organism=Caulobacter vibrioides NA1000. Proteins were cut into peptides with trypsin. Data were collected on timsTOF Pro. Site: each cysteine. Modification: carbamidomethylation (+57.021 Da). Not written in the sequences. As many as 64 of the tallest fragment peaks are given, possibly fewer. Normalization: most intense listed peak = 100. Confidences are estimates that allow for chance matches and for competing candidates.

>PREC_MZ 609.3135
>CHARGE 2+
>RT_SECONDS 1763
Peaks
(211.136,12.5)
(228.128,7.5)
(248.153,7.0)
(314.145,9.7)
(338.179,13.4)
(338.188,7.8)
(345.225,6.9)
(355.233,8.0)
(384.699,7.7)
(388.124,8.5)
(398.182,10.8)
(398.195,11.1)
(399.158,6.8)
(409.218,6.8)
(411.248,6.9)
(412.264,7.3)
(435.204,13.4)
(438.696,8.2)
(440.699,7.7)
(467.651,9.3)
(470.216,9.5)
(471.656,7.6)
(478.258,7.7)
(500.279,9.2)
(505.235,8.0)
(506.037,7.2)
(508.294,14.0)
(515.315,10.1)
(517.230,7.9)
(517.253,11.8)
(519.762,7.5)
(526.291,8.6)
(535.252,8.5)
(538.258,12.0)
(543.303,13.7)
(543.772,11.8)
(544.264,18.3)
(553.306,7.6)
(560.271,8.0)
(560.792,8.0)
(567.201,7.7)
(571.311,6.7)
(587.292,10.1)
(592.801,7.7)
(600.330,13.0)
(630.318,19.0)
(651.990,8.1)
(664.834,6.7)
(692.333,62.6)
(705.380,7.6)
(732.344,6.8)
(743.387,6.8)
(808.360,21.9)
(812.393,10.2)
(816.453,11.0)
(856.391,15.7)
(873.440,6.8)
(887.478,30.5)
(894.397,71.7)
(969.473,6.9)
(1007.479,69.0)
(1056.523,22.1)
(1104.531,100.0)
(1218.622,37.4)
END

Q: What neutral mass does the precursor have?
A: 1216.612 Da, found by subtracting 1.00728 from the m/z and multiplying the difference by 2.

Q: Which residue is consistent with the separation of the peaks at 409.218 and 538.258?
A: That is a gap of 129.040, so it matches glutamate (E) (residue mass 129.043).

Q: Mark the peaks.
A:
* 338.179 = y2
* 409.218 = y3
* 538.258 = y4
* 692.333 = y6
* 894.397 = y8
* 1007.479 = y9
* 1104.531 = y10
* 526.291 = b5
* 438.696 = y8-18(2+)
* 543.772 = y10-18(2+)
* 544.264 = y10-17(2+)

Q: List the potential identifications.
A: LPLSDGPEAYR
Estimated probability: 99%

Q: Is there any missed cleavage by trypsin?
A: Count: 0.

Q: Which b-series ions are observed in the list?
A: b5.

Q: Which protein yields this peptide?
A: Sorbitol dehydrogenase (CCNA_02929, A0A0H3CDG6), residues 319 to 329.

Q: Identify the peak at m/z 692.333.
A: The ion at m/z 692.333 is y6, corresponding to the last 6 residues (GPEAYR), charge 1+.